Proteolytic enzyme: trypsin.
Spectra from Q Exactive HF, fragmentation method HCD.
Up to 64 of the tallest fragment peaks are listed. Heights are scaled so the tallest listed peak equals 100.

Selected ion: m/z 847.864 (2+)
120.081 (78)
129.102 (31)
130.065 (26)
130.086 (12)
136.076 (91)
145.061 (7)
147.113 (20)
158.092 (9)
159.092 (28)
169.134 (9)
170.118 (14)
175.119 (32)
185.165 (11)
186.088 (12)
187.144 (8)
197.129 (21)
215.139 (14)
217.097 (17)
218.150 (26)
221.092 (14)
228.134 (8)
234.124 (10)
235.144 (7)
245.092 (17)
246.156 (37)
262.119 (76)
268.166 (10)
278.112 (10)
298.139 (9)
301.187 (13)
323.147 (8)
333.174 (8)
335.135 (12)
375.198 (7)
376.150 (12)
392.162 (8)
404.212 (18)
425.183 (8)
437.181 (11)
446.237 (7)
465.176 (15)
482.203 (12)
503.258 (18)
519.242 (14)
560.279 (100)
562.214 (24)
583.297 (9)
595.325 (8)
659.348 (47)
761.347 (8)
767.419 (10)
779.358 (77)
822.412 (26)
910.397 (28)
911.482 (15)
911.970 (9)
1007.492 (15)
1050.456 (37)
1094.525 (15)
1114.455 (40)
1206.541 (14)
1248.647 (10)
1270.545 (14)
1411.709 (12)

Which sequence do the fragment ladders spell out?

The precursor m/z of 847.864 at charge 2+ translates to a neutral mass of 1693.713 Da.

y ladder, read from the C-terminal end, beginning with water plus a proton (19.018):
y1 147.113: +128.095 = K
y2 218.150: +71.037 = A
y3 333.174: +115.024 = D
y4 404.212: +71.038 = A
y5 519.242: +115.030 = D
y7 779.358: +260.116 = a gap that could be L/I + M(+15.99), or P + Y
y8 910.397: +131.039 = M
y10 1114.455: +204.058 = a gap that could be C + T, or G + M(+15.99)
y? 1270.545: +156.090 = a gap that could be R, or G + V
From the final y ion to the full peptide (MH+): 424.18 = a stretch of undetermined residues

b ladder from the N-terminus, baseline proton = 1.007:
b2 262.119: +261.112 = a gap that could be F + N
b3 425.183: +163.064 = Y
b4 482.203: +57.020 = G

From b 482.203, y 1114.455 and the neutral mass: 99.07 = V

These steps get as far as [gap 261.112]YGV[gap 204.058]M[gap 260.116]DADAK, leaving the gaps open.

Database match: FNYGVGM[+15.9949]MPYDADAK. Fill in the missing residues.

The gap of 261.112 is FN, calculated 261.111.
The gap of 204.058 is GM[+15.9949], calculated 204.057.
The gap of 260.116 is PY, calculated 260.116.
Total: 1693.712 Da calculated, 1693.713 Da from the precursor.

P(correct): 0.98
Identified fragments: y1 +K (147.11) | y2 +A (218.15) | y3 +D (333.17) | y4 +A (404.21) | y5 +D (519.24) | y7 +PY (779.36) | y8 +M (910.40) | y10 +GM[+15.9949] (1114.46) | y12 +GV (1270.55) | b2 +FN (262.12) | b3 +Y (425.18) | b4 +G (482.20) | y1-H2O (129.10) | y1-NH3 (130.09) | y7-H2O (761.35) | y10-CH4SO (1050.46) | y12-CH4SO (1206.54) | b2-NH3 (245.09) | b4-NH3 (465.18) | a2 (234.12) | internal YG (221.09) | internal NY (278.11) | internal NYG (335.14) | internal PYD (376.15) | internal MPY (392.16) | internal PYDAD (562.21) | immonium F (120.08) | immonium Y (136.08)
Likely also present: LTAYTATPEAIYGTSHVAISPSHR [z=3] - y1 (175.12) | b2 (215.14) | y5 (583.30) | y7 (767.42) | y12 (1248.65) | y13 (1411.71)